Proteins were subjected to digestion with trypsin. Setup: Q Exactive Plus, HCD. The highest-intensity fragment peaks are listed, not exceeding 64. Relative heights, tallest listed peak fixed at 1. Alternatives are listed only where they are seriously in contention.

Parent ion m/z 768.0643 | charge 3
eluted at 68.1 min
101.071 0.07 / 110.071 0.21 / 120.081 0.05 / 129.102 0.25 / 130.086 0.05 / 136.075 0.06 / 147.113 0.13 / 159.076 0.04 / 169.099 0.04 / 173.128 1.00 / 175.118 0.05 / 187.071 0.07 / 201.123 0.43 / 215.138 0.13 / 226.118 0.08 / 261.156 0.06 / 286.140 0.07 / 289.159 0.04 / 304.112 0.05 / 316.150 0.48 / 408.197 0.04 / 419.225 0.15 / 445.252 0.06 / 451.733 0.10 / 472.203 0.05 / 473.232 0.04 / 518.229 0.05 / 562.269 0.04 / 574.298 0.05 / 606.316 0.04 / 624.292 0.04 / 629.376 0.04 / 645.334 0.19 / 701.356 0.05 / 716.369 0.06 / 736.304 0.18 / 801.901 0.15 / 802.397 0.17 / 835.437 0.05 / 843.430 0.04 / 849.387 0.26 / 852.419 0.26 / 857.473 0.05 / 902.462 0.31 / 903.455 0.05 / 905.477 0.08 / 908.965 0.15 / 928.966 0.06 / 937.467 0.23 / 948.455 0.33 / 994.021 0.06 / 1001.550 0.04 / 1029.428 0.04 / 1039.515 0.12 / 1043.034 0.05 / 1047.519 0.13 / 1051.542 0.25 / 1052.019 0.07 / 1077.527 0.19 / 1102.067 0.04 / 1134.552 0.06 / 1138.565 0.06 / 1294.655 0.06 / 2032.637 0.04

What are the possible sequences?
TVDLGLTGNHGVVHPSLADSANK
ID confidence: near certain, 99%
Other possibilities: none

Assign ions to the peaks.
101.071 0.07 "none" / 110.071 0.21 "Imm-H" / 120.081 0.05 "none" / 129.102 0.25 "y1-H2O" / 130.086 0.05 "y1-NH3" / 136.075 0.06 "none" / 147.113 0.13 "y1" / 159.076 0.04 "int TG" / 169.099 0.04 "none" / 173.128 1.00 "a2" / 175.118 0.05 "none" / 187.071 0.07 "int AD" / 201.123 0.43 "b2" / 215.138 0.13 "int LT" / 226.118 0.08 "none" / 261.156 0.06 "y2" / 286.140 0.07 "int DLG" / 289.159 0.04 "none" / 304.112 0.05 "none" / 316.150 0.48 "b3" / 408.197 0.04 "int NHGV" / 419.225 0.15 "y4" / 445.252 0.06 "none" / 451.733 0.10 "y9²⁺" / 472.203 0.05 "none" / 473.232 0.04 "none" / 518.229 0.05 "none" / 562.269 0.04 "none" / 574.298 0.05 "b12-NH3²⁺" / 606.316 0.04 "none" / 624.292 0.04 "none" / 629.376 0.04 "none" / 645.334 0.19 "none" / 701.356 0.05 "y21³⁺" / 716.369 0.06 "y14²⁺" / 736.304 0.18 "none" / 801.901 0.15 "y16²⁺" / 802.397 0.17 "y16²⁺ 13C" / 835.437 0.05 "none" / 843.430 0.04 "y17-H2O²⁺" / 849.387 0.26 "none" / 852.419 0.26 "y17²⁺" / 857.473 0.05 "none" / 902.462 0.31 "y9" / 903.455 0.05 "none" / 905.477 0.08 "none" / 908.965 0.15 "y18²⁺" / 928.966 0.06 "y19-NH3²⁺" / 937.467 0.23 "y19²⁺" / 948.455 0.33 "none" / 994.021 0.06 "y20²⁺" / 1001.550 0.04 "none" / 1029.428 0.04 "none" / 1039.515 0.12 "y10" / 1043.034 0.05 "y21-NH3²⁺" / 1047.519 0.13 "b11-H2O" / 1051.542 0.25 "y21²⁺" / 1052.019 0.07 "none" / 1077.527 0.19 "none" / 1102.067 0.04 "none" / 1134.552 0.06 "none" / 1138.565 0.06 "none" / 1294.655 0.06 "y13" / 2032.637 0.04 "none"